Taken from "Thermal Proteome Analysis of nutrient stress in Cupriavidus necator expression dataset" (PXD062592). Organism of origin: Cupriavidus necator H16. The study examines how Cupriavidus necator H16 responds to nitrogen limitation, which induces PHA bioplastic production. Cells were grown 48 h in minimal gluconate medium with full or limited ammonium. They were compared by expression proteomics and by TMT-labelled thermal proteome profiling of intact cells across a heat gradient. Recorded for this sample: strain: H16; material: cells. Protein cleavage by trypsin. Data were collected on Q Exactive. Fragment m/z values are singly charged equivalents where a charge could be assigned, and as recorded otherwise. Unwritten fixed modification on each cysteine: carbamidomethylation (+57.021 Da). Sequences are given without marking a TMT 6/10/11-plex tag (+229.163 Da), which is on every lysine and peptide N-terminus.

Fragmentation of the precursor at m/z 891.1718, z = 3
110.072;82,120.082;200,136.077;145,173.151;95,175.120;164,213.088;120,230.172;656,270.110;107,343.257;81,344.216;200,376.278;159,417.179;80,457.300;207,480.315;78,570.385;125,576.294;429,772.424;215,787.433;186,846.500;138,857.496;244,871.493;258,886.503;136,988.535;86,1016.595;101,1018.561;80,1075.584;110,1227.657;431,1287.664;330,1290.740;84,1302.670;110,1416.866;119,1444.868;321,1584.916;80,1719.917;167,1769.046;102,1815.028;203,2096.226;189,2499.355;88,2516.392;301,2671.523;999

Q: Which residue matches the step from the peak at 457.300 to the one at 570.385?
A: Observed 113.085, residue mass 113.084, matched to leucine or isoleucine (L/I).

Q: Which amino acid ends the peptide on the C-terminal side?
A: R (arginine).

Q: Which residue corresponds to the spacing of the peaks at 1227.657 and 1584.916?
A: The peaks are 357.259 apart, matching lysine (K) with a TMT 6/10/11-plex tag with residue mass 357.258.

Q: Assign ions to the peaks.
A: 2671.523 is parent; 230.172 is cleaved tag; 1227.657 is y12; 576.294 is y5; 1444.868 is b9; 857.496 is b6; 457.300 is b2; 1815.028 is y15; 344.216 is b1; 2096.226 is b16; 175.120 is y1; 570.385 is b3; 1416.866 is a9; 1769.046 is b13; 988.535 is b7; 417.179 is int(ADMV); 1584.916 is y13

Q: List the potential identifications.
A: NLITADMVKPGAVVIDVGMNR
Assignment confidence: 99%
Competing matches: none in contention